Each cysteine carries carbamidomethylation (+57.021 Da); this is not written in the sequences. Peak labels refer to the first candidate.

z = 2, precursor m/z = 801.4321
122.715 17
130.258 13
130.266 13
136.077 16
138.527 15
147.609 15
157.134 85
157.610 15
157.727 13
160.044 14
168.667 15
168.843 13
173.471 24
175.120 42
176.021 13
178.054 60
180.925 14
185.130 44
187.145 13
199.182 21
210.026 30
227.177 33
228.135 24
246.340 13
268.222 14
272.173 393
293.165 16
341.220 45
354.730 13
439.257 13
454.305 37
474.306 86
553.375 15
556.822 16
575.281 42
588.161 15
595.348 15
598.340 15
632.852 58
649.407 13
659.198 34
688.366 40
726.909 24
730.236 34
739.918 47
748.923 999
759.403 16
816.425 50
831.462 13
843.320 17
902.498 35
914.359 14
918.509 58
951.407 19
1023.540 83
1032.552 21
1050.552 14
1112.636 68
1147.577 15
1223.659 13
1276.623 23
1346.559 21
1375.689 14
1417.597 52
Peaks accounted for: y1 = 175.12; y5 = 649.41; y8 = 918.51; y9 = 1032.55; y10 = 1147.58; y11 = 1276.62; y12 = 1375.69; b2 = 227.18; a2 = 199.18; imm. Y = 136.08
Peptide matches:
- LLVEDNPGDVYLVR (very likely, 90%)
Modified residues: none | Molecular formula: C72H116N18O23 | Precursor error: +2.2 ppm | Matched intensity: 8% | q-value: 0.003 | Species: Kuenenia stuttgartiensis | Precursor neutral mass: 1600.850 Da | Termini: one end was not made by the enzyme

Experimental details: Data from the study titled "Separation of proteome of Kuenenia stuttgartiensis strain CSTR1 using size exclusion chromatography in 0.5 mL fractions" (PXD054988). Sample from Candidatus Kuenenia stuttgartensis. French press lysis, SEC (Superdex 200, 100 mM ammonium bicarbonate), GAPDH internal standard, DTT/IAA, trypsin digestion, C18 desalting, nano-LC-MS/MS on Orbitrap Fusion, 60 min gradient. Experimental condition: run type: fraction series; strain: CSTR1; material: cell extract; extract: size exclusion fraction F4 (0.5 mL); fraction: F4. Proteolysis was carried out with trypsin. Acquired on Orbitrap Fusion with HCD.